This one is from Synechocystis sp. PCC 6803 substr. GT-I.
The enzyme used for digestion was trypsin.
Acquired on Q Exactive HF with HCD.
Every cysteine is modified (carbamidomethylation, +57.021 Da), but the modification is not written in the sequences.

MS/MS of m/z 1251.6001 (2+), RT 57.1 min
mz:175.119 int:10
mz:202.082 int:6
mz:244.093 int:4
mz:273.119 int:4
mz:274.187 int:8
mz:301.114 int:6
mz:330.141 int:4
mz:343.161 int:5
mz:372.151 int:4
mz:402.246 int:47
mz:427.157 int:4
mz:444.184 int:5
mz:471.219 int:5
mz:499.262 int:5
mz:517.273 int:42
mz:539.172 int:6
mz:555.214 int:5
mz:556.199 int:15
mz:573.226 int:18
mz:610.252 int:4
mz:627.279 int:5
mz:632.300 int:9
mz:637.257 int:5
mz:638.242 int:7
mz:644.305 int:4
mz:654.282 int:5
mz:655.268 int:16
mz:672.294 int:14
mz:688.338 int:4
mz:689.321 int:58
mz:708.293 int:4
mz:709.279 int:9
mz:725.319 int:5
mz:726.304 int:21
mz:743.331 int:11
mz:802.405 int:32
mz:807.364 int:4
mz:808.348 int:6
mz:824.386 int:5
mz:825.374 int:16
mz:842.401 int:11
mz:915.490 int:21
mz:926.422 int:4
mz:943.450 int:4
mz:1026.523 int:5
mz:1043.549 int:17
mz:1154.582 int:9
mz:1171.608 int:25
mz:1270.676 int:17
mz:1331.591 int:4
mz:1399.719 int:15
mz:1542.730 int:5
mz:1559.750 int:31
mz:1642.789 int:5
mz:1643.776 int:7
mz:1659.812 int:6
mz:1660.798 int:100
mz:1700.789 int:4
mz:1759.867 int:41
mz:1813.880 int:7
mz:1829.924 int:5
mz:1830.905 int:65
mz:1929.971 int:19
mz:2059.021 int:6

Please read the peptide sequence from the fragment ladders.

From precursor m/z 1251.6001 and charge 2+, the neutral mass comes to 2501.186 Da.

Series: y; read from: C-terminus; start: water plus a proton (19.018):
y1 175.119: +156.101 = R
y2 274.187: +99.068 = V
y3 402.246: +128.059 = Q
y4 517.273: +115.027 = a gap consistent with D
y5 632.300: +115.027 = D
y6 689.321: +57.021 = G
y7 802.405: +113.084 = L/I
y8 915.490: +113.085 = L/I
y9 1043.549: +128.059 = Q
y10 1171.608: +128.059 = Q
y11 1270.676: +99.068 = V
y12 1399.719: +129.043 = E
y13 1559.750: +160.031 = C(+57.02)
y14 1660.798: +101.048 = T
y15 1759.867: +99.069 = V
y16 1830.905: +71.038 = A
y17 1929.971: +99.066 = V
y18 2059.021: +129.050 = E
Last y ion to MH+: 443.17 = a gap (residues unknown)

b series (read from the N-terminus; start 1.007, a proton):
b2 202.082: +201.075 = a gap that fits N + S (order open)
b3 273.119: +71.037 = A
b4 330.141: +57.022 = G
b5 444.184: +114.043 = N
b6 573.226: +129.042 = E
b7 672.294: +99.068 = V
b8 743.331: +71.037 = A
b9 842.401: +99.070 = V
b10 943.450: +101.049 = T
b? 1331.591: +388.141 = a gap (residues unknown)
b? 1700.789: +369.198 = a gap (residues unknown)
b? 1813.880: +113.091 = L/I

What the steps support is (201.075 Da)AGNEVAVTCEVQQLLGD(115.027 Da)QVR; they leave the rest open. Any L could be I.

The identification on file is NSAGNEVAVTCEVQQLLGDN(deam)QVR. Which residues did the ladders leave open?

201.075: NS, 201.075 by calculation
115.027: N(deam), 115.027 by calculation
Calculated mass 2501.182 Da; observed 2501.186 Da.

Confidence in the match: fairly high, 95%
Fragment ions:
1660.798 → y14
1830.905 → y16
689.321 → y6
402.246 → y3
517.273 → y4
1759.867 → y15
802.405 → y7
1559.750 → y13
1171.608 → y10
915.490 → y8
726.304 → b8-NH3
1929.971 → y17
573.226 → b6
1043.549 → y9
1270.676 → y11
825.374 → b9-NH3
655.268 → b7-NH3
556.199 → b6-NH3
1399.719 → y12
672.294 → b7
743.331 → b8
842.401 → b9
175.119 → y1
632.300 → y5
1154.582 → y10-NH3
274.187 → y2
1813.880 → b17
1643.776 → y14-NH3
301.114 → int GNE
2059.021 → y18
202.082 → b2
1026.523 → y9-NH3
654.282 → b7-H2O
725.319 → b8-H2O
824.386 → b9-H2O
555.214 → b6-H2O
499.262 → y4-H2O
1642.789 → y14-H2O
1542.730 → y13-NH3
444.184 → b5
343.161 → int NEV
427.157 → b5-NH3
330.141 → b4
273.119 → b3
926.422 → b10-NH3
244.093 → int NE
372.151 → int AGNE
943.450 → b10
1700.789 → b16
1331.591 → b13